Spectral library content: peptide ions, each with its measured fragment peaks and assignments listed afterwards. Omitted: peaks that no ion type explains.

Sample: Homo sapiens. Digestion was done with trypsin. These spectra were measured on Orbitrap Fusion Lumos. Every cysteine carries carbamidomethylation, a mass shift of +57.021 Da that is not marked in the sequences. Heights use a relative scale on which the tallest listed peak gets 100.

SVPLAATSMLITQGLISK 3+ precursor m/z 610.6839
147.113 6 y1
159.113 83 a2
183.149 26 internal-PL-CO
187.108 20 b2
211.144 18 internal-PL
215.139 3 internal-IT
216.134 4 y2-H2O
230.113 10 internal-TQ
234.145 28 y2
282.181 22 internal-PLA
287.136 8 internal-TQG
299.172 5 internal-QGL
347.229 20 y3
353.219 18 internal-PLAA
373.724 7 y7^2
400.220 11 internal-ITQG
450.271 3 b5-H2O
454.266 13 internal-PLAAT
460.312 6 y4
517.335 39 y5
541.299 16 internal-PLAATS
628.367 13 y6-NH3
645.391 26 y6
709.393 4 b8-H2O
728.426 4 y7-H2O
746.440 100 y7
840.427 3 b9-H2O
842.501 4 y8-NH3
859.523 56 y8
972.607 18 y9
1103.645 5 y10
1190.675 8 y11
1291.725 7 y12
1362.759 5 y13
1433.794 7 y14
Assignment confidence: firm

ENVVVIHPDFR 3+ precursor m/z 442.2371
120.080 55 F immonium
175.118 41 y1
216.097 12 a2
226.082 25 b2-H2O
244.092 17 b2
305.161 18 y2-NH3
322.187 100 y2
325.150 15 b3-H2O
336.167 52 y5^2
350.219 20 internal-VIH
534.267 82 y4
671.327 36 y5
784.413 19 y6
883.481 16 y7
Assignment confidence: firm